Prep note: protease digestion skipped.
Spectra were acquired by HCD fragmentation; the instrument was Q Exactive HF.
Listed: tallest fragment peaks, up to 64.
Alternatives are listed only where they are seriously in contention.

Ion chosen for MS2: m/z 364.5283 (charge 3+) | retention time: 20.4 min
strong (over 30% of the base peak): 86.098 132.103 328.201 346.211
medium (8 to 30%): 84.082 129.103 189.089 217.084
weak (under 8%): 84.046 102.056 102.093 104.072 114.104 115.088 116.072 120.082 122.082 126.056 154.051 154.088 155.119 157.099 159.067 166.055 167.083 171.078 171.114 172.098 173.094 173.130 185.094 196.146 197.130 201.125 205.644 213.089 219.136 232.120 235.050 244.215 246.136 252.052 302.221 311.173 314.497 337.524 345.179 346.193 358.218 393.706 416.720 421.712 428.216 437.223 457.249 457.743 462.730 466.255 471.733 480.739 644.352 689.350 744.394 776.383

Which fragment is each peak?
132.103 is y1, 219.136 is y2, 217.084 is b2, 345.179 is b3, 173.094 is b3^2, 689.350 is b6, 393.706 is b7^2, 437.223 is b8^2, 480.739 is b9^2, 201.125 is y2-18, 428.216 is b8-18^2, 471.733 is b9-18^2, 189.089 is a2, 84.046 is imm(E-18), 84.082 is imm(K-17), 86.098 is imm(L/I), 102.056 is imm(E)

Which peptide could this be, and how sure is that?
{"SEKKTDPSSL": 0.99}